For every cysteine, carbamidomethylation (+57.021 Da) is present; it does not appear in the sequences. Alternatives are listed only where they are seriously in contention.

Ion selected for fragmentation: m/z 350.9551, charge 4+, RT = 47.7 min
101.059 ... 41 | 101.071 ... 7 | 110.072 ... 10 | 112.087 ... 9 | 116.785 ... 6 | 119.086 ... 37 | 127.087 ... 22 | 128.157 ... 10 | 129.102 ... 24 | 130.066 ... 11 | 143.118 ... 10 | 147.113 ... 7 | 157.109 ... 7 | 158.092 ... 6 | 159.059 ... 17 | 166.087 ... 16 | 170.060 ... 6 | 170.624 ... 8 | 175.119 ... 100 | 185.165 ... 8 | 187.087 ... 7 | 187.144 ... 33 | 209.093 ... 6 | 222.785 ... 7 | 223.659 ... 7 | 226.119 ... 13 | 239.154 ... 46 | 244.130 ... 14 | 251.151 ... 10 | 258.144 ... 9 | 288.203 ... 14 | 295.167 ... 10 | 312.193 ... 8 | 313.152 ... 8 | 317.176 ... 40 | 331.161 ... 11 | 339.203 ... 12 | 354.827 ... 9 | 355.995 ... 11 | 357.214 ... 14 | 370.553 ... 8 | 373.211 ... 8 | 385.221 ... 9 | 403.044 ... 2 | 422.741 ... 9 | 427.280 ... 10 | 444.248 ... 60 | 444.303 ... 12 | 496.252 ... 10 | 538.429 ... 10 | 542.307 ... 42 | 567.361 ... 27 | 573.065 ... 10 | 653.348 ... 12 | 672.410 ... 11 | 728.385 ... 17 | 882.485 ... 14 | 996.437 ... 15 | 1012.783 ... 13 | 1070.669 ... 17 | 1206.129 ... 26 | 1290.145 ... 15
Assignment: DKSLIVWDLRR
ID confidence: firm
Mods: none | Formula: C63H105N19O17 | Mass error: -1.6 ppm | Share of listed intensity explained: 35% | Bonds covered: 7 of 10 | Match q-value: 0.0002 | Measured neutral mass: 1399.791 Da
Matched peaks: [(112.087, "Imm-R-NH3"), (157.109, "y(1)-H2O"), (158.092, "y(1)-NH3"), (166.087, "b(3)^2"), (175.119, "y(1)"), (226.119, "b(2)-H2O"), (244.130, "b(2)"), (313.152, "b(3)-H2O"), (331.161, "b(3)"), (373.211, "y(5)^2"), (385.221, "internal DLR"), (422.741, "y(6)^2"), (427.280, "y(3)-NH3"), (444.248, "b(4)"), (444.303, "y(3)"), (542.307, "y(4)-NH3"), (728.385, "y(5)-NH3")]

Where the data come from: Species: Schistosoma mansoni. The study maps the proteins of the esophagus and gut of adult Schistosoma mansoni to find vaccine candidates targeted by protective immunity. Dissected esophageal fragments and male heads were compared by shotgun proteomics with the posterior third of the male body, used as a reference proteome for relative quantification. Sample conditions: material: esophageal fragment; time: adult, 45 days after mouse infection. Protease for the digest: trypsin.